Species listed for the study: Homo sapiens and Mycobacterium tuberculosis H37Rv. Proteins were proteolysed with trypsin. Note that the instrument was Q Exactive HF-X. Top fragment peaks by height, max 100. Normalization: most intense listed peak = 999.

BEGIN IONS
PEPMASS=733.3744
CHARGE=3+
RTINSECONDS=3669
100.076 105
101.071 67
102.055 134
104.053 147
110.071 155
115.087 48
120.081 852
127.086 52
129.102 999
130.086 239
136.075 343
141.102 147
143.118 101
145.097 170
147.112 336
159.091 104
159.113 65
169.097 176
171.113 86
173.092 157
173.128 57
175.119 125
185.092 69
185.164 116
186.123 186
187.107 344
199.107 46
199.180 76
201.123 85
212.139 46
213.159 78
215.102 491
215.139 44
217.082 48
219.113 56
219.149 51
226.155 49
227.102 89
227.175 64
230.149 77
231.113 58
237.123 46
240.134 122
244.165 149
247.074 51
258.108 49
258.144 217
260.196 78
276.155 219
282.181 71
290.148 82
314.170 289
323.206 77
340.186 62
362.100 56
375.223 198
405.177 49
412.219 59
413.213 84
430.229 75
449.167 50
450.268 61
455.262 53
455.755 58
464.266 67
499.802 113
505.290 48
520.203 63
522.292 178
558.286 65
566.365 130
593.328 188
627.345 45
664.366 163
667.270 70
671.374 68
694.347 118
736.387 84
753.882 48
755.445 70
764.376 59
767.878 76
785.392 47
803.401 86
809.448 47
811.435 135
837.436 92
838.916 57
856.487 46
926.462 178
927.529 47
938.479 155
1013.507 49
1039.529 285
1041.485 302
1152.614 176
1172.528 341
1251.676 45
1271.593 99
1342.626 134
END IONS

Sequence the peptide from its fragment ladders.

A neutral mass of 2197.101 Da follows from the precursor at m/z 733.3744 with charge 3+.

From the C-terminus, the y series, with water plus one proton (19.018) as its origin:
y1 147.112: +128.094 = K
y2 276.155: +129.043 = E
y3 375.223: +99.068 = V
y4 522.292: +147.069 = F
y5 593.328: +71.036 = A
y6 664.366: +71.038 = A
y7 811.435: +147.069 = F
y8 926.462: +115.027 = D
y9 1041.485: +115.023 = D
y10 1172.528: +131.043 = M
y11 1271.593: +99.065 = V
y12 1342.626: +71.033 = A
From: last y ion; to: whole peptide (MH+); difference: 855.48 = an unassigned stretch

b ions read from the N-terminal end; the starting point is a proton (1.007):
b2 173.092: +172.085 = maybe A + T; order not shown
b4 430.229: +257.137 = maybe E + K, or R + T; order not shown
b5 558.286: +128.057 = Q
b6 671.374: +113.088 = L/I
b7 856.487: +185.113 = K(+57.02)
b8 927.529: +71.042 = A

Together the steps give [172.085 Da][257.137 Da]QLK(cam)AVMDDFAAFVEK, with each open stretch written as its mass. Read L as L or I.

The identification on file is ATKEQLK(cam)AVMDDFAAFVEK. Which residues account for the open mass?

Gap 172.085 -> AT (172.085)
Gap 257.137 -> KE (257.138)
Total: 2197.109 Da calculated, 2197.101 Da from the precursor.

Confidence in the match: highly likely
Annotated peaks:
101.071,imm. Q
102.055,imm. E
104.053,imm. M
120.081,imm. F
129.102,y(1)-H2O
130.086,y(1)-NH3
143.118,int(AV-CO)
145.097,a(2)
147.112,y(1)
171.113,int(AV)
173.092,b(2)
212.139,int(TK-H2O)
219.113,int(FA)
230.149,int(TK)
247.074,int(MD)
258.108,int(EQ)
258.144,y(2)-H2O
276.155,y(2)
290.148,int(FAA)
362.100,int(MDD)
375.223,y(3)
405.177,int(DFAA)
412.219,b(4)-H2O
430.229,b(4)
449.167,int(DDFA)
455.262,b(8)-H2O++
455.755,b(8)-NH3++
464.266,b(8)++
505.290,b(9)-NH3++
522.292,y(4)
558.286,b(5)
593.328,y(5)
664.366,y(6)
671.374,b(6)
694.347,b(12)++
764.376,y(13)++
767.878,b(13)++
803.401,b(14)++
811.435,y(7)
838.916,b(15)++
856.487,b(7)
926.462,y(8)
927.529,b(8)
1013.507,y(17)++
1041.485,y(9)
1172.528,y(10)
1271.593,y(11)
1342.626,y(12)